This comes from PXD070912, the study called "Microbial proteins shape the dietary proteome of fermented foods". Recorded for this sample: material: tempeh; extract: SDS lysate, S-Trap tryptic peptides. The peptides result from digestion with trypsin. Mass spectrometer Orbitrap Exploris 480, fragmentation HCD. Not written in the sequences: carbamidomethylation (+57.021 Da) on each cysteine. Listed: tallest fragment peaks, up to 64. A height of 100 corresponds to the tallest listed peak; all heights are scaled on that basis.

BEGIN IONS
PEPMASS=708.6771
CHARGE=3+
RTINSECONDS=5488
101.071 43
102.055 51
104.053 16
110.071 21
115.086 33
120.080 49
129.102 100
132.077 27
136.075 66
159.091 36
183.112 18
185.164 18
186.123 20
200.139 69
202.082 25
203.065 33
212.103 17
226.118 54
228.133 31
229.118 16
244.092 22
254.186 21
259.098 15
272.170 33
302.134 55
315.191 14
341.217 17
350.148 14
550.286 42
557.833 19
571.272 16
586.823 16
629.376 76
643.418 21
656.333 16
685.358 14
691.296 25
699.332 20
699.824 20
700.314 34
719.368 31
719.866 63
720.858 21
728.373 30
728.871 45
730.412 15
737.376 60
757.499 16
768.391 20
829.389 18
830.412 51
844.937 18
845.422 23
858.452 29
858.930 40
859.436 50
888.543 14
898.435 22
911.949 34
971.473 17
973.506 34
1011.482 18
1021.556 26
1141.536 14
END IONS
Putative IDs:
1) SDVYWWDAKDQTPLFPR 99%
Molecular formula: C100H138N24O28
Calculated monoisotopic mass: 2123.0112 Da
Explained intensity: 34%
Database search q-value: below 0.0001
Order taken from the database: S1-D2, W6-D7, A8-K9, D10-T12, P13-F15, P16-R17
Peaks accounted for: y2 = 272.170; y5 = 629.376; y5^2+ = 315.191; y8 = 973.506; y10^2+ = 586.823; y12^2+ = 737.376; y13^2+ = 830.412; y14^2+ = 911.949; b2 = 203.065; b3 = 302.134; y12-H2O^2+ = 728.373; imm. Q = 101.071; imm. F = 120.080; imm. Y = 136.075; imm. W = 159.091; y12-H2O^2+ isotope = 728.871